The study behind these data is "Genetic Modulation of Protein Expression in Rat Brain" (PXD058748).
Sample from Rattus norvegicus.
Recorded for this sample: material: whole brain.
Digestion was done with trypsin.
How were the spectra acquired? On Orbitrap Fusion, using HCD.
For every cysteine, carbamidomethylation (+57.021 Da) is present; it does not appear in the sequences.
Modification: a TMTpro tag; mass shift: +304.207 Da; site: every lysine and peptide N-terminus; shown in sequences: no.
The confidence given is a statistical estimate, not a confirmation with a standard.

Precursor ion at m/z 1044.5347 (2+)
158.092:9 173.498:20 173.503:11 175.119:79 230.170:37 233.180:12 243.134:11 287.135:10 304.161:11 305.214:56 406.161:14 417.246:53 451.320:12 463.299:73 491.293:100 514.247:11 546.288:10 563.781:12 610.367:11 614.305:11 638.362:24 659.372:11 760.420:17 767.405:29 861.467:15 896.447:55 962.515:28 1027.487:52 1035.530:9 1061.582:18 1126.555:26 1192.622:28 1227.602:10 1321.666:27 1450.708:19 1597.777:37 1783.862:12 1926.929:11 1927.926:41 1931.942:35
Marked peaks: 158.092 -> y1-NH3; 175.119 -> y1; 243.134 -> internal LE; 287.135 -> y2-NH3; 304.161 -> y2; 305.214 -> cleaved tag; 406.161 -> internal FEE; 417.246 -> y3; 463.299 -> a1; 491.293 -> b1; 546.288 -> y4; 610.367 -> a2; 638.362 -> b2; 659.372 -> y5; 760.420 -> y6; 767.405 -> b3; 861.467 -> y7; 896.447 -> b4; 962.515 -> y8; 1027.487 -> b5; 1035.530 -> prec-H2O²⁺; 1061.582 -> y9; 1126.555 -> b6; 1192.622 -> y10; 1227.602 -> b7; 1321.666 -> y11; 1450.708 -> y12; 1597.777 -> y13
Suggested sequence: WFEEMVTTTLELER
Est. probability: 99%
Mods: only the fixed ones
Monoisotopic mass: 2087.0570 Da
Mass error: -1.0 ppm
Explained intensity: 79%
Backbone bonds with an ion: 13 of 13